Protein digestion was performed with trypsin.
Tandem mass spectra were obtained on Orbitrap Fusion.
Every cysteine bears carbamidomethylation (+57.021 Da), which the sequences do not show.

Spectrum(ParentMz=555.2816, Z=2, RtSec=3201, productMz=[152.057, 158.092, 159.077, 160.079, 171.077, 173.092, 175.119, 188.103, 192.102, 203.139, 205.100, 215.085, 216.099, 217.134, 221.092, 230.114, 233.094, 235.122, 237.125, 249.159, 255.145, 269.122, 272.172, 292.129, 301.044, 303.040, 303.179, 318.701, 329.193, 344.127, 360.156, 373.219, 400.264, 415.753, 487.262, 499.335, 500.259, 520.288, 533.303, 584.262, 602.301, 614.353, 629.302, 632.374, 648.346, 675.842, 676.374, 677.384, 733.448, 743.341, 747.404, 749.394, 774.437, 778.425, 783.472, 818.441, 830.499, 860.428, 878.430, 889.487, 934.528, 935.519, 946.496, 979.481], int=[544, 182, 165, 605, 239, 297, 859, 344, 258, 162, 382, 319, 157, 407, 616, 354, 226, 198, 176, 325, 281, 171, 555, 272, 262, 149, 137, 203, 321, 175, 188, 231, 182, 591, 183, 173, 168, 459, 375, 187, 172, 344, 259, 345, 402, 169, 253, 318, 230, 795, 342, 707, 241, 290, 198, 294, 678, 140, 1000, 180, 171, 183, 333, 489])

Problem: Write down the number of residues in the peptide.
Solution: The peptide is 11 residues long.

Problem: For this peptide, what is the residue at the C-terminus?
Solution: Residue: arginine (R).

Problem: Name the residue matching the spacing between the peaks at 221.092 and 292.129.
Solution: The residue matching the gap of 71.037 is alanine (A), residue mass 71.037.

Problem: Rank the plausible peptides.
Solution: YGAADVTVSAR
ID confidence: secure, 99%

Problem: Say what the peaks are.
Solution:
158.092,y1-NH3
175.119,y1
221.092,b2
292.129,b3
533.303,y5
632.374,y6
747.404,y7
818.441,y8
889.487,y9
946.496,y10
Probably co-isolated: MTETQFTPR [z=2] - b2 233.094, y2 272.172, y3 373.219, y4 520.288, y5 648.346, y6 749.394, y8 979.481